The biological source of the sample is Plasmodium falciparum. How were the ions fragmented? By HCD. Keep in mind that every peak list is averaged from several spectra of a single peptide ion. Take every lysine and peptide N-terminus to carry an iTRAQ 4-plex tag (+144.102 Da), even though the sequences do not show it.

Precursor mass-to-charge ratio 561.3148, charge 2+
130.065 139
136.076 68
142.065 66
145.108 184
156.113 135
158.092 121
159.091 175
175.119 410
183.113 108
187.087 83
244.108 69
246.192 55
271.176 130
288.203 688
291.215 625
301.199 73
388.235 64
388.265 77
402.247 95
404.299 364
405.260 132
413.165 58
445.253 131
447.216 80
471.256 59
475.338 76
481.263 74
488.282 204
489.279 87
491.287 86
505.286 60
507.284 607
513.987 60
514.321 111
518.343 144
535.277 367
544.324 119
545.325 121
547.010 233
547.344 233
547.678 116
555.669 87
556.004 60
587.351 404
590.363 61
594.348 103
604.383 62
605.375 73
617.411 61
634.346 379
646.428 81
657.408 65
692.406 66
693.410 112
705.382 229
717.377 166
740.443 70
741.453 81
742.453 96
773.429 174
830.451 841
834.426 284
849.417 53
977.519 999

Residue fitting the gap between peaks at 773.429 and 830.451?
The difference is 57.022, which corresponds to glycine (G), residue mass 57.021.

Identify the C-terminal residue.
The residue is arginine (R).

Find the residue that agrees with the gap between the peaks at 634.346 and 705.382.
Spacing 71.036 -> alanine (A), residue mass 71.037.

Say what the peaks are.
m/z 175.119: y_1
m/z 288.203: y_2
m/z 488.282: y_4
m/z 587.351: y_5
m/z 773.429: y_6
m/z 830.451: y_7
m/z 535.277: b_3
m/z 634.346: b_4
m/z 705.382: b_5
m/z 834.426: b_6
m/z 158.092: y_1-NH3
m/z 271.176: y_2-NH3
m/z 471.256: y_4-NH3
m/z 507.284: a_3
m/z 244.108: int(GW)
m/z 159.091: immonium W
m/z 145.108: intact tag
m/z 489.279: y_4 13C

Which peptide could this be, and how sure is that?
1) FGWVAEIR - confident, 99%

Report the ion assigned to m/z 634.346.
The peak at m/z 634.346 belongs to b_4, i.e. the first 4 residues (FGWV), charge 1+.

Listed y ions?
y1, y2, y4, y5, y6 and y7.

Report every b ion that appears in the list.
b3, b4, b5 and b6.